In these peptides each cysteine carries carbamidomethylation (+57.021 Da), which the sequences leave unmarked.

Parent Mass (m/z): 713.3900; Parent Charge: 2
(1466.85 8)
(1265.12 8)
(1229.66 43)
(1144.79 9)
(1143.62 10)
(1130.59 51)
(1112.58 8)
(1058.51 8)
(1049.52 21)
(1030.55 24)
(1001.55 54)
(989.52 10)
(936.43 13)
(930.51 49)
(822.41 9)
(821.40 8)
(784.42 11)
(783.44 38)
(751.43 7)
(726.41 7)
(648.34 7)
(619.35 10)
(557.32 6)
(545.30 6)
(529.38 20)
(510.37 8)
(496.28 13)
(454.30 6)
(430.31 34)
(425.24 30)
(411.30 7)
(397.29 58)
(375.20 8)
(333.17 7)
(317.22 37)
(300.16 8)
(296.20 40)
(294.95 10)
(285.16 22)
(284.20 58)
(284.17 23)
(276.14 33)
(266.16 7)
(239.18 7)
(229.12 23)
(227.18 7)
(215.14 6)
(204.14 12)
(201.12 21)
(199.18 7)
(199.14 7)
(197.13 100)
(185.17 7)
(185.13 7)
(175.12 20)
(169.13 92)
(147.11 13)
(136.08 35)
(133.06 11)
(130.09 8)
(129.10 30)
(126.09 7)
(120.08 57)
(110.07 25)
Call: PVVEAFGTDILHK (0.99)
Modifications: none; Chemical formula: C66H104N16O19; Calculated monoisotopic mass: 1424.7664 Da; Cleavages seen: 8 of 12; Protein match: Bifunctional coenzyme A synthase (COASY, Q13057); Species: Homo sapiens
Interpreted peaks:
ion	m/z
y1 +K	147.11
y2 +H	284.17
y6	726.41
y7 +G	783.44
y8 +F	930.51
y9 +A	1001.55
y10 +E	1130.59
y11 +V	1229.66
b2 +PV	197.13
b3 +V	296.20
b4 +E	425.24
b5 +A	496.28
y1-H2O	129.10
y1-NH3	130.09
y2-H2O	266.16
y10-H2O	1112.58
a2	169.13
internal VV	199.14
internal IL-CO	199.18
internal VE-CO	201.12
internal IL	227.18
internal VE	229.12
internal AFG	276.14
internal VEA	300.16
Imm-H	110.07
Imm-F	120.08

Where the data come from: The sample comes from Homo sapiens. The experiment used HCD for fragmentation.